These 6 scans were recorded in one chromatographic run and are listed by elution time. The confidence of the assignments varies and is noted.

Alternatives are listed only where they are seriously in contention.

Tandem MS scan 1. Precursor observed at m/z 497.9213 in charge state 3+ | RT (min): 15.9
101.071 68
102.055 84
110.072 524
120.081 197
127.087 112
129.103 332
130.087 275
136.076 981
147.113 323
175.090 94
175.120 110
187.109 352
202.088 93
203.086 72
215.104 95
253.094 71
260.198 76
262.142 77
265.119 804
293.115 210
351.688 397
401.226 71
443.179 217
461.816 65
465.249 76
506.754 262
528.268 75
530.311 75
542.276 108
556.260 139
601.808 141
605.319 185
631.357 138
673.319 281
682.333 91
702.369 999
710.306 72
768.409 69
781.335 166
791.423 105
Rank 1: RPFPERNDAFDK (confidence 90%)
Labelled peaks:
  147.11 y(1)+
  262.14 y(2)+
  401.23 b(3)+
  506.75 b(8)++
  542.28 b(9)++
  673.32 b(11)++
  129.10 y(1)-H2O+
  130.09 y(1)-NH3+
  102.06 imm E
  120.08 imm F
Probably mixed in: HDLVMQHTLQNR, charge 3, m/z 497.92; its peaks: y(1)+ 175.12, b(2)+ 253.09, b(4)+ 465.25, y(4)+ 530.31, y(5)+ 631.36, y(6)+ 768.41

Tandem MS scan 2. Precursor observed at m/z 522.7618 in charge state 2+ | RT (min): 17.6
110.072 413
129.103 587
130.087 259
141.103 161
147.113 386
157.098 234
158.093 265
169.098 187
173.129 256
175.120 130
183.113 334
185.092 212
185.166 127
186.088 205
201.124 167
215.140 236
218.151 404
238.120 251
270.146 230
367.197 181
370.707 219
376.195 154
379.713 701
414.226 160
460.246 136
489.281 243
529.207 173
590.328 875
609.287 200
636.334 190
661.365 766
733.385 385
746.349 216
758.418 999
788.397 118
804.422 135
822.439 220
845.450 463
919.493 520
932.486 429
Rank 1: NALHFEDAK (confidence 99%)
Labelled peaks:
  147.11 y(1)+
  218.15 y(2)+
  609.29 y(5)+
  746.35 y(6)+
  186.09 b(2)+
  129.10 y(1)-H2O+
  130.09 y(1)-NH3+
  201.12 y(2)-NH3+
  158.09 a(2)+
  529.21 int(HFED)
  110.07 imm H
Probably mixed in: LSSPATLNSR, charge 2, m/z 523.29; its peaks: y(1)+ 175.12, y(3)+ 376.20, y(4)+ 489.28, y(5)+ 590.33, y(6)+ 661.37, y(7)+ 758.42, y(8)+ 845.45, y(9)+ 932.49

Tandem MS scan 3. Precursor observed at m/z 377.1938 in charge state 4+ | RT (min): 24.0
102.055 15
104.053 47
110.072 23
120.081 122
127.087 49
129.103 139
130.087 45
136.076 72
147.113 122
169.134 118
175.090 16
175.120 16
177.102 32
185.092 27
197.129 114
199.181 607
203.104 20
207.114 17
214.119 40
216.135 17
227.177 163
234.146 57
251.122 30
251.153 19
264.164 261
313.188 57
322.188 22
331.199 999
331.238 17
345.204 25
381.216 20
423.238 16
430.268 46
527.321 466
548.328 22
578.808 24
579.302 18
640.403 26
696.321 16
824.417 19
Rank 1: AMFGFKKEEGYAK (confidence 90%)
Labelled peaks:
  147.11 y(1)+
  381.22 y(3)+
  696.32 y(6)+
  824.42 y(7)+
  578.81 y(10)++
  129.10 y(1)-H2O+
  130.09 y(1)-NH3+
  175.09 a(2)+
  102.06 imm E
  104.05 imm M
  120.08 imm F
  136.08 imm Y
Probably mixed in: LLPVPSK, charge 2, m/z 377.25; its peaks: b(2)+ 227.18, y(2)+ 234.15, y(3)+ 331.20, y(4)+ 430.27, y(5)+ 527.32, y(6)+ 640.40

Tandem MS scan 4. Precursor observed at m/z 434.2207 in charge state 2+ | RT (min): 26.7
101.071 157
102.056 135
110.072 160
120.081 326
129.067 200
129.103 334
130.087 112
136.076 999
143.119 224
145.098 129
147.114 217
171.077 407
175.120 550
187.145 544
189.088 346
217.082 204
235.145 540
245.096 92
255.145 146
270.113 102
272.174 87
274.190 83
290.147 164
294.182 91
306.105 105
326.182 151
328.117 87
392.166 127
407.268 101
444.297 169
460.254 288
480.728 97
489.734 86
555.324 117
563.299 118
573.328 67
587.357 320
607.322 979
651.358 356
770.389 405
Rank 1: TDPM[+15.9949]FLK (confidence 95%)
Labelled peaks:
  147.11 y(1)+
  407.27 y(3)+
  651.36 y(5)+
  326.18 y(5)++
  217.08 b(2)+
  129.10 y(1)-H2O+
  130.09 y(1)-NH3+
  587.36 y(5)-CH4SO+
  294.18 y(5)-CH4SO++
  189.09 a(2)+
  120.08 imm F

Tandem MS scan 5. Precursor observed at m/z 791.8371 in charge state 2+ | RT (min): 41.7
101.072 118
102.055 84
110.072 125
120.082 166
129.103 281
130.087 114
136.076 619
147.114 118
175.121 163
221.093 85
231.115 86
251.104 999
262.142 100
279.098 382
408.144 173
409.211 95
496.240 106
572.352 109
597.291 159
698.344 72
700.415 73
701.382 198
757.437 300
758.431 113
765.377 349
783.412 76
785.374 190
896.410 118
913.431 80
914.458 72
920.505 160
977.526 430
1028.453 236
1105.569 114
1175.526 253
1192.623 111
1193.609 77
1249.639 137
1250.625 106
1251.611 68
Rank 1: DYEFDQSTTSFDK (confidence 99%)
Labelled peaks:
  147.11 y(1)+
  262.14 y(2)+
  409.21 y(3)+
  496.24 y(4)+
  597.29 y(5)+
  698.34 y(6)+
  785.37 y(7)+
  913.43 y(8)+
  1028.45 y(9)+
  1175.53 y(10)+
  279.10 b(2)+
  408.14 b(3)+
  129.10 y(1)-H2O+
  130.09 y(1)-NH3+
  896.41 y(8)-NH3+
  251.10 a(2)+
  101.07 imm Q
  102.06 imm E
  120.08 imm F
  136.08 imm Y

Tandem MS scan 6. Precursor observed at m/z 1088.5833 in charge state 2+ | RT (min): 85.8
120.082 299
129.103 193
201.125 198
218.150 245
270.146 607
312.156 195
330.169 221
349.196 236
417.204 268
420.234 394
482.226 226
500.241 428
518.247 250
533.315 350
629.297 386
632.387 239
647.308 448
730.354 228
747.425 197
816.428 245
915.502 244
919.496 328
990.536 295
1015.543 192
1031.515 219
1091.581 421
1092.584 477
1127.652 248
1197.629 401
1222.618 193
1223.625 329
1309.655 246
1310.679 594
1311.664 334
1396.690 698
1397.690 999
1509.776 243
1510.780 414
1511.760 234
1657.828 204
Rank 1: YGAYGIQLIGFYSVGEIIGR (confidence 60%)
Labelled peaks:
  1197.63 y(11)+
  120.08 imm F

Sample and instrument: Taxonomy: Saccharomyces cerevisiae. The study screens AMPylated (and phosphorylated) proteins in yeast mitochondria from wild-type cells and cells lacking the SelO-family AMPylase Fmp40. Percoll-purified mitochondria from both strains were analysed label-free, alongside Trx3-myc pull-downs from both backgrounds. A role for Atp16 serine 29 modification in ATP synthase coupling was then tested with point mutants. The sample: material: mitochondria; genotype: fmp40 deletion; method: Orbitrap Exploris 480, DDA positive mode. Peptides were produced with trypsin as the protease. Frag. method: HCD.